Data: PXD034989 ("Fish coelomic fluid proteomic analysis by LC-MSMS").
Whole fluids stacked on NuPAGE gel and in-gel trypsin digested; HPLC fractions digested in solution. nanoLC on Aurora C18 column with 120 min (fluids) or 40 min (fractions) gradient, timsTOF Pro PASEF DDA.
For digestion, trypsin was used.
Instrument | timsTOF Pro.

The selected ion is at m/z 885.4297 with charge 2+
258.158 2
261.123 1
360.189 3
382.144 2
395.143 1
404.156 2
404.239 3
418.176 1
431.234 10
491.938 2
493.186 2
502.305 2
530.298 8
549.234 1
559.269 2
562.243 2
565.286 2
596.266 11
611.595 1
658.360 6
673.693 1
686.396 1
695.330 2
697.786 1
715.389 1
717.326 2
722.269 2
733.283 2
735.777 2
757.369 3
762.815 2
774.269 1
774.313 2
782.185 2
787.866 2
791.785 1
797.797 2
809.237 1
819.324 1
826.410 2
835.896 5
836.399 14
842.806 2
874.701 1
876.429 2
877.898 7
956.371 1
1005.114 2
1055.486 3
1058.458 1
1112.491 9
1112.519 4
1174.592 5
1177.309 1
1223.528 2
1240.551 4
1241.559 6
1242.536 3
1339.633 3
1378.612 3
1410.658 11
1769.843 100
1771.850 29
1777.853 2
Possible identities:
1) VPYAVQGSSWVGYDNK [confident]
Formula: C81H116N20O25
Theoretical neutral mass: 1768.8420 Da
Mass error: +1.6 ppm
Share of listed intensity explained: 61%
Backbone bonds with an ion: 8 of 15
Observed mass: 1768.845 Da
What each peak is:
360.19: b3
418.18: int(GSSW)
431.23: b4
502.31: a5
530.30: b5
596.27: y5
658.36: b6
695.33: y6
715.39: b7
835.90: y15 2+
876.43: parent-H2O 2+
1055.49: y9
1112.49: y10
1174.59: b11
1223.53: y11-NH3
1240.55: y11
1241.56: y11 M+1
1339.63: y12
1410.66: y13
1769.84: parent